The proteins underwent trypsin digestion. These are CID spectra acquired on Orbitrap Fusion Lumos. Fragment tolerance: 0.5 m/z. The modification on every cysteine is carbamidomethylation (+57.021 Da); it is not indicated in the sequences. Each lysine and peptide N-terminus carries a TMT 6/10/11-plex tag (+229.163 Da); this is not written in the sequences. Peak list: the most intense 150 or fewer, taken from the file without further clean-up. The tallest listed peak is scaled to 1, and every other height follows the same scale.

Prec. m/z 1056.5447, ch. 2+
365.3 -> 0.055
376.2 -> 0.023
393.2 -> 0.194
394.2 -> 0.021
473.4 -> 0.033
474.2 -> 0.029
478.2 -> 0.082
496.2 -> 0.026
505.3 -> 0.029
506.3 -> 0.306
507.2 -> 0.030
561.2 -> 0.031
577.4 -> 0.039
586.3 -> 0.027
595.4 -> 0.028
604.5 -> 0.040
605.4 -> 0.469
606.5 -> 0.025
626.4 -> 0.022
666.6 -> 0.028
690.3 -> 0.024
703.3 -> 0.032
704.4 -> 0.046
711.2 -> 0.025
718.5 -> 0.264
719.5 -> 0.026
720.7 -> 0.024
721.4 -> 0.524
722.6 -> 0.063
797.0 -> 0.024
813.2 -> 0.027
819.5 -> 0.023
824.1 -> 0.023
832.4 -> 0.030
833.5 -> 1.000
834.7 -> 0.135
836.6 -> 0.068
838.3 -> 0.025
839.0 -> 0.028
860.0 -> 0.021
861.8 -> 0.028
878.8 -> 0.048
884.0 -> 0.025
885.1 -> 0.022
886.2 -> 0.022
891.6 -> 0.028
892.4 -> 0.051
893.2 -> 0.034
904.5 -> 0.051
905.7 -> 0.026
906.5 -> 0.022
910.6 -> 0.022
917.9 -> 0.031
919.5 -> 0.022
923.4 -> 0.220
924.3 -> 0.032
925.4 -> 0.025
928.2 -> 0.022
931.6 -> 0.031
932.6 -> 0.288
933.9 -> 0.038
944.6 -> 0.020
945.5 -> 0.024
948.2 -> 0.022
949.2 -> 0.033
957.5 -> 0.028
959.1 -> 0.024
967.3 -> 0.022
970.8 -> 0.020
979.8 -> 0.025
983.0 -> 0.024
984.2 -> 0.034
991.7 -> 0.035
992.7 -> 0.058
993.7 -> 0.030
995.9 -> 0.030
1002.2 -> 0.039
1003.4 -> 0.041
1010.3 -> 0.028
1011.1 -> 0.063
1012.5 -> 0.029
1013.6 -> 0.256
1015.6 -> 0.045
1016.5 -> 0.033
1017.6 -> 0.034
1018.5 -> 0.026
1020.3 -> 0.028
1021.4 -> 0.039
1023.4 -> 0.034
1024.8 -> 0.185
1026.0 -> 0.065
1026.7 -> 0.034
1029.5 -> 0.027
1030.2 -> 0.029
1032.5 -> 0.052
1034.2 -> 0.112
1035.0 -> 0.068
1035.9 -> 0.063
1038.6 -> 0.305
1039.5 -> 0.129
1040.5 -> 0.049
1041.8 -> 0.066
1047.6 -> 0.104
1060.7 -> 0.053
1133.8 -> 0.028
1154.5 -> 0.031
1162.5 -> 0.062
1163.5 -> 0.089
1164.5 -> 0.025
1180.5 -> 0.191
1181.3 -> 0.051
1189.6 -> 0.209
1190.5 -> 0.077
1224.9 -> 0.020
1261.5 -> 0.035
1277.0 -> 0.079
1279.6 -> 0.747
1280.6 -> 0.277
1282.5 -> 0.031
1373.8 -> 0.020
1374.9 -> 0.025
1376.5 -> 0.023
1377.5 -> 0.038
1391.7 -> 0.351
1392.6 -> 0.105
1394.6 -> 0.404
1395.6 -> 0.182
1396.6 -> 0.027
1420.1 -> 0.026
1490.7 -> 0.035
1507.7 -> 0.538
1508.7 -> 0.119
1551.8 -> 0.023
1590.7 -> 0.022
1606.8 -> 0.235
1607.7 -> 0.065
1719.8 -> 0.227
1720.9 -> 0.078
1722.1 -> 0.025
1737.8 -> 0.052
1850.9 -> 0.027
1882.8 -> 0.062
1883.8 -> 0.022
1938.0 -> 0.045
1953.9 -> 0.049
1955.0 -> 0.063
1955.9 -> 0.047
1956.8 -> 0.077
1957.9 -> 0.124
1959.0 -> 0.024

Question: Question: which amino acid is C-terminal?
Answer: R (arginine).

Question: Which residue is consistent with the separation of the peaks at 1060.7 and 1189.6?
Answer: Gap of 128.9 observed, consistent with residue mass 129.0 for glutamate (E).

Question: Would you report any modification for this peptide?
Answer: None.

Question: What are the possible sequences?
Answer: YLVLDVQESDCSVLSR - high

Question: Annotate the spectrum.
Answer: 365.3 a1 | 393.2 b1 | 394.2 b1 isotope | 478.2 a2 | 506.3 b2 | 507.2 b2 isotope | 577.4 a3 | 605.4 b3 | 606.5 b3 isotope | 718.5 b4 | 719.5 b4 isotope | 721.4 y6 | 722.6 y6 isotope | 833.5 b5 | 834.7 b5 isotope | 904.5 a6 | 923.4 y8 | 924.3 y8 isotope | 932.6 b6 | 1047.6 precursor-H2O^2 | 1060.7 b7 | 1162.5 y10-H2O | 1163.5 y10-NH3 | 1164.5 y10-NH3 isotope | 1180.5 y10 | 1181.3 y10 isotope | 1189.6 b8 | 1190.5 b8 isotope | 1261.5 y11-H2O | 1279.6 y11 | 1280.6 y11 isotope | 1373.8 b10-H2O | 1391.7 b10 | 1392.6 b10 isotope | 1394.6 y12 | 1395.6 y12 isotope | 1490.7 y13-NH3 | 1507.7 y13 | 1508.7 y13 isotope | 1551.8 b11 | 1606.8 y14 | 1607.7 y14 isotope | 1719.8 y15 | 1720.9 y15 isotope | 1737.8 b13 | 1850.9 b14 | 1938.0 b15

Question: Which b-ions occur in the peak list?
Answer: b1, b2, b3, b4, b5, b6, b7, b8, b10, b11, b13, b14 and b15.